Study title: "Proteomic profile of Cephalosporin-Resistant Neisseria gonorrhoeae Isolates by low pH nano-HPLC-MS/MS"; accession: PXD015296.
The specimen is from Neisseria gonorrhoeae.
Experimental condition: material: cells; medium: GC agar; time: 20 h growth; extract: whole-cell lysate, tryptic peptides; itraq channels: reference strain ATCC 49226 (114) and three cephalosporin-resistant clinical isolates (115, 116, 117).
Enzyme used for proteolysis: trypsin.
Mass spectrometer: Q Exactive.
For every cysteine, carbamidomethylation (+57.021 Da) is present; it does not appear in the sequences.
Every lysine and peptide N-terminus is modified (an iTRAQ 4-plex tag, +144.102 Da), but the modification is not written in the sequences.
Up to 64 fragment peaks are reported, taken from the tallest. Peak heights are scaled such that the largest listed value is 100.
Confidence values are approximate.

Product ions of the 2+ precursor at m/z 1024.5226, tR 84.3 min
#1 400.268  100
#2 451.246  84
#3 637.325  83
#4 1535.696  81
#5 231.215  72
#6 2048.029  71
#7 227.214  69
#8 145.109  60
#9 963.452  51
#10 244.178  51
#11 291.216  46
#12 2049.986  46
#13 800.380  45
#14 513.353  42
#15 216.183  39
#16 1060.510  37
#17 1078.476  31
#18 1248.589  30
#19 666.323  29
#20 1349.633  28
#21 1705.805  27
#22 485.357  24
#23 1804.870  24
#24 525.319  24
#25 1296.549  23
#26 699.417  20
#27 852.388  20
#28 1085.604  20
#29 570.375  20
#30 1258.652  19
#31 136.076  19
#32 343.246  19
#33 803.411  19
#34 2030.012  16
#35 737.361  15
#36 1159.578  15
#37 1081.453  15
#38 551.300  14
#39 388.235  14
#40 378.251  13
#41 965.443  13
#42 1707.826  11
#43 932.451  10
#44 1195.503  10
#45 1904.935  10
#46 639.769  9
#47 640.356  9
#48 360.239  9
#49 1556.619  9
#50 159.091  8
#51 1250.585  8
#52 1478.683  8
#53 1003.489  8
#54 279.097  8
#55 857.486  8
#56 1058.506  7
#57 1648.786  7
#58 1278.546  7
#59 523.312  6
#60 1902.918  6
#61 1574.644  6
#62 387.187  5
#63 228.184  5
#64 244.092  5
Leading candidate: VVGIGETGLDYYWCK (99%)
PTMs: only the fixed ones
Molecular formula: C89[13C]6H142N20[15N]2O26S
Calculated monoisotopic mass: 2047.0328 Da
Matched intensity: 61%
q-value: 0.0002
Peak assignments: 136.08: immonium Y, 145.11: cleaved tag, 159.09: immonium W, 216.18: a1, 244.18: b1, 279.10: internal DY, 291.22: y1, 343.25: b2, 387.19: internal TGLD, 400.27: b3, 451.25: y2, 485.36: a4, 513.35: b4, 570.38: b5, 637.33: y3, 699.42: b6, 857.49: b8, 963.45: y5, 1078.48: y6, 1085.60: b10, 1248.59: y8, 1349.63: y9, 1478.68: y10, 1535.70: y11, 1648.79: y12, 1705.81: y13, 1804.87: y14, 2048.03: prec